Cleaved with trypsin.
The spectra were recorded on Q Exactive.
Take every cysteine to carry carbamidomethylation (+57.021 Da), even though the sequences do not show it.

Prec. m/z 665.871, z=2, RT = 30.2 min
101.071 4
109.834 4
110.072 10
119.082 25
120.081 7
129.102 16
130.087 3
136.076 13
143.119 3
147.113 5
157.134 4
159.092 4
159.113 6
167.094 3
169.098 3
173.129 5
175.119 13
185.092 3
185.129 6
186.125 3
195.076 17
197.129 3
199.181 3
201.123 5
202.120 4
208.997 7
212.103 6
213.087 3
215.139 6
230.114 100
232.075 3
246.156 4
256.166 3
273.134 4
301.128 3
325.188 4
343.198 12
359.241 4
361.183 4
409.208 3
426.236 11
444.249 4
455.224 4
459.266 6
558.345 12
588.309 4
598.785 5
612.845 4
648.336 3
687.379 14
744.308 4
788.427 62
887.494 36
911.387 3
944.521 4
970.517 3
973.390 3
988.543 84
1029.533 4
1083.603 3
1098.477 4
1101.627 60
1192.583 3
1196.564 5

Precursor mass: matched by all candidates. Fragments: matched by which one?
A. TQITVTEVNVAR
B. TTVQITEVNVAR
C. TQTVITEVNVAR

Select A (TQITVTEVNVAR). Looking at matched b and y ions, we get 11 for A, 6 for B and 8 for C.

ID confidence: firm
Assignments: y1 at 175.119; y2 at 246.156; y4 at 459.266; y6 at 687.379; y7 at 788.427; y8 at 887.494; y9 at 988.543; y10 at 1101.627; b2 at 230.114; b3 at 343.198; b4 at 444.249; b2-H2O at 212.103; b2-NH3 at 213.087; b3-H2O at 325.188; b4-H2O at 426.236; a2 at 202.120; internal TV-CO at 173.129; internal IT-H2O at 197.129; internal TV at 201.123; internal IT at 215.139; imm Q at 101.071